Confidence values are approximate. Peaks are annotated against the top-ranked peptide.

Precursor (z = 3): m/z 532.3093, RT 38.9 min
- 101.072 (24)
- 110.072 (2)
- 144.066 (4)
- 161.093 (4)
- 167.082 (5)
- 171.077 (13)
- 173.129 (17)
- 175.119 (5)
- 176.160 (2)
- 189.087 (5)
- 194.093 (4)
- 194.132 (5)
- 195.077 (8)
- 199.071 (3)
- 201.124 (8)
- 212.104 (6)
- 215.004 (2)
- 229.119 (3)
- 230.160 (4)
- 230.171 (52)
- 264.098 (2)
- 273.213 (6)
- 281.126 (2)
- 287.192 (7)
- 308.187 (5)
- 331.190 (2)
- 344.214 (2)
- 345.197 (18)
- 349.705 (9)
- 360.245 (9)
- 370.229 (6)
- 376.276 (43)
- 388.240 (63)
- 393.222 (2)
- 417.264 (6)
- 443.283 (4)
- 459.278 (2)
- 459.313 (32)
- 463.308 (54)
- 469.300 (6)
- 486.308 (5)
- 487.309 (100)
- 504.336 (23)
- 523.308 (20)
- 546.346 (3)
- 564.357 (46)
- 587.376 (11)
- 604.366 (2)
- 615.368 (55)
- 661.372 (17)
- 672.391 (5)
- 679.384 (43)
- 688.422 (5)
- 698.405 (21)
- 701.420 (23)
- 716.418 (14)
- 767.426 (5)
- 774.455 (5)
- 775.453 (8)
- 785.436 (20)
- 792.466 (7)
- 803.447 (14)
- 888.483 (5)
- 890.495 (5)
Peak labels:
| m/z | ion |
|---|---|
| 487.309 | b3+ |
| 388.240 | b2+ |
| 615.368 | b4+ |
| 463.308 | y2+ |
| 230.171 | intact tag |
| 564.357 | y3+ |
| 376.276 | y1+ |
| 679.384 | y4+ |
| 459.313 | a3+ |
| 101.072 | imm Q |
| 698.405 | b5-H2O+ |
| 785.436 | b6-H2O+ |
| 173.129 | internal-TV-CO |
| 661.372 | y4-H2O+ |
| 803.447 | b6+ |
| 716.418 | b5+ |
| 171.077 | internal-TS-H2O |
| 587.376 | a4+ |
| 360.245 | a2+ |
| 201.124 | internal-TV |
| 775.453 | a6+ |
| 287.192 | b1+ |
| 792.466 | y5+ |
| 370.229 | b2-H2O+ |
| 469.300 | b3-H2O+ |
| 189.087 | internal-TS |
| 688.422 | a5+ |
| 774.455 | y5-H2O+ |
| 161.093 | internal-TS-CO |
| 546.346 | y3-H2O+ |
| 229.119 | internal-LD |
| 331.190 | y4-H2O++ |
Candidates, best first: {"[+229.1629]-GTVQTSLDTSK[+229.1629]": "confident"}
Calculated mass: 1593.8979 Da; Explained intensity: 78%; Cleavages seen: 10 of 10; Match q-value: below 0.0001; Order not shown by the fragments: none

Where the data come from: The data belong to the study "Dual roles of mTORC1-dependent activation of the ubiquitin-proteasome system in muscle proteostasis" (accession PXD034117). Source organism: Mus musculus. The sample: material: skeletal muscle. The peptides come from proteins digested with trypsin. Tandem mass spectra were obtained on Q Exactive HF.